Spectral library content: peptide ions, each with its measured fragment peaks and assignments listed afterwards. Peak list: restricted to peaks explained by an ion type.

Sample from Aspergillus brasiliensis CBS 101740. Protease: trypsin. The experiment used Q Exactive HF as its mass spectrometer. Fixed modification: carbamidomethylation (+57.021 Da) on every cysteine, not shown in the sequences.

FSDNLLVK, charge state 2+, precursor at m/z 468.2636
72.081/7 (V immonium)
84.081/6 (K-NH3 immonium)
86.097/14 (L/I immonium)
120.081/100 (F immonium)
129.102/10 (y1-H2O)
130.086/5 (y1-NH3)
147.113/10 (y1)
207.112/14 (a2)
227.175/2 (int LL)
230.076/3 (int DN)
235.106/4 (b2)
246.180/6 (y2)
317.110/4 (int SDN)
341.217/2 (int NLL)
343.159/7 (int DNL)
359.267/3 (y3)
430.191/6 (int SDNL)
456.242/4 (int DNLL)
586.395/4 (y5)
701.417/5 (y6)
788.447/11 (y7)
Confidence: very strong

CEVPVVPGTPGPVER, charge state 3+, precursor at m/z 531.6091
175.118/52 (y1)
256.127/18 (int PGT)
290.080/39 (b2)
296.198/20 (int VPV)
369.199/27 (y7-H2O++)
389.147/47 (b3)
557.300/35 (y5)
585.274/22 (b5)
637.331/14 (y6-NH3)
654.352/100 (y6)
812.421/18 (y8)
891.460/18 (y9-H2O)
909.478/27 (y9)
Confidence: very strong

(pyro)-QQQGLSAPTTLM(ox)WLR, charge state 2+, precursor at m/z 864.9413
175.119/12 (y1)
186.088/4 (int QG)
201.125/5 (int LS)
240.098/6 (b2)
368.154/33 (b3)
408.150/7 (b4-NH3)
425.177/100 (b4)
474.283/6 (y3)
607.286/9 (b6-H2O)
621.315/6 (y4)
625.295/7 (b6)
969.554/52 (y8-CH4SO)
1033.550/45 (y8)
1040.585/17 (y9-CH4SO)
1104.582/16 (y9)
1127.613/35 (y10-CH4SO)
1191.619/25 (y10)
Confidence: very strong

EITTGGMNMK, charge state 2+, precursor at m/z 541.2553
84.081/34 (K-NH3 immonium)
86.097/52 (L/I immonium)
101.107/16 (K immonium)
129.102/100 (y1-H2O)
130.086/23 (y1-NH3)
147.113/65 (y1)
215.139/100 (a2)
278.152/17 (y2)
392.195/23 (y3)
637.274/43 (y6)
738.324/36 (y7)
839.371/26 (y8)
Confidence: very strong